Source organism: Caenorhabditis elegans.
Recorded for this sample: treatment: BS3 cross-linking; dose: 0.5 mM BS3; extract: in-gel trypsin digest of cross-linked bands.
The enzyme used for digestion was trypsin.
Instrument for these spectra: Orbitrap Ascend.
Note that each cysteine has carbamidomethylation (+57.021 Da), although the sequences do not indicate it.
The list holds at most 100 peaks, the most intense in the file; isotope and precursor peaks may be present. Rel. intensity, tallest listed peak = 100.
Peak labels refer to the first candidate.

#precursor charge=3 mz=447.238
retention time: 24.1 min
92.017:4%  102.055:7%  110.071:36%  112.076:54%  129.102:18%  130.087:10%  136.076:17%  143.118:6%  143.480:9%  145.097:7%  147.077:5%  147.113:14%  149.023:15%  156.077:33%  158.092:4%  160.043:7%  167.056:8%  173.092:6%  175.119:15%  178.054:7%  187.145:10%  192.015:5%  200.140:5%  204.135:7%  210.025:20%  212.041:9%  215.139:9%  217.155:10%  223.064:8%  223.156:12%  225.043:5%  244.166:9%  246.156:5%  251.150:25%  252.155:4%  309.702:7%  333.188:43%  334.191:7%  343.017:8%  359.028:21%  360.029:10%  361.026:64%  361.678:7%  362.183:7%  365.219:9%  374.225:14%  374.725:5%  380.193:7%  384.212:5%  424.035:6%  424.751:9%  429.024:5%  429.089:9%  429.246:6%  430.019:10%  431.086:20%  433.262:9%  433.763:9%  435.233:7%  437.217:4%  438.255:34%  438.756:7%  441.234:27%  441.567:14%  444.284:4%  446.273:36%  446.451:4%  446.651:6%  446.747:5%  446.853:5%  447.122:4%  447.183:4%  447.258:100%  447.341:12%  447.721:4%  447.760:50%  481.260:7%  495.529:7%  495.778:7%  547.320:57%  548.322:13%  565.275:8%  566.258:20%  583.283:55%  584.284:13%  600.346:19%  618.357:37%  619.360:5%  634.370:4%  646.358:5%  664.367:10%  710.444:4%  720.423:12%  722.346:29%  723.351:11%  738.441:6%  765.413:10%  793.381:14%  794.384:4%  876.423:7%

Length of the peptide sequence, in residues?
Length: 12 residues.

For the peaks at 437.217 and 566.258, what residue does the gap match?
Measured gap 129.041 versus residue mass 129.043: a match to glutamate (E).

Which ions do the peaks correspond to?
imm E 102.055; imm H 110.071; y1-NH3 158.092; y1 175.119; a2 223.156; y2 246.156; b2 251.150; b2 isotope 252.155; y3 333.188; y3 isotope 334.191; b6(2+) 361.678; b3-H2O 362.183; b3 380.193; y4-NH3 429.246; b4 437.217; p-H2O(3+) 441.234; p-H2O(3+) isotope 441.567; y5 547.320; y5 isotope 548.322; b5 566.258; y6-H2O 600.346; y6 618.357; y6 isotope 619.360; b6 722.346; b6 isotope 723.351; b7 793.381; b7 isotope 794.384; b8-H2O 876.423

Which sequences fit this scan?
HLEGEK(+27.99)ATLSAR
Estimated probability: 90%

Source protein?
Mitotic chromosome and X-chromosome-associated protein mix-1 (mix-1, Q09591), residues 431 to 442.

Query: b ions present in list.
b2, b3, b4, b5, b6 and b7.